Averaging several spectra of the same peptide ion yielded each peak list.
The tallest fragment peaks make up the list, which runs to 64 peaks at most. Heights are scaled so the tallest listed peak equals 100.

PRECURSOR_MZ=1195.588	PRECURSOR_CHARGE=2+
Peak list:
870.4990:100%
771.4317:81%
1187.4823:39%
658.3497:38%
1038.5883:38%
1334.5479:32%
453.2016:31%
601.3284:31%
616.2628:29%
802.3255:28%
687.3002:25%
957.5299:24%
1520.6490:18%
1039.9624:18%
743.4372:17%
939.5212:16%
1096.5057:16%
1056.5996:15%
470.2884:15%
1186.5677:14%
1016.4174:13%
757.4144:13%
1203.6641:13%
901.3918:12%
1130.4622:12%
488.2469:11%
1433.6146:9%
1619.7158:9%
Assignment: VVITGMGLVSVFGNDVDAYYDR
Est. probability: 99%
Competing matches: none
Calculated mass: 2389.1624 Da | Cleavages seen: 17 of 21 | Stretches of unproven order: T4-G5, Y20-R22
Fragment annotation: y3 453.2016 | b5 470.2884 | b6 601.3284 | y4 616.2628 | b7 658.3497 | y5 687.3002 | a8 743.4372 | b8 771.4317 | y6 802.3255 | b9 870.4990 | y7 901.3918 | b10-H2O 939.5212 | b10 957.5299 | y8 1016.4174 | b11-H2O 1038.5883 | y19^2 1039.9624 | b11 1056.5996 | y20^2 1096.5057 | y9 1130.4622 | precursor-H2O^2 1186.5677 | y10 1187.4823 | b12 1203.6641 | y11 1334.5479 | y12 1433.6146 | y13 1520.6490 | y14 1619.7158

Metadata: Organism(s): Zea mays. Fragmentation method: CID.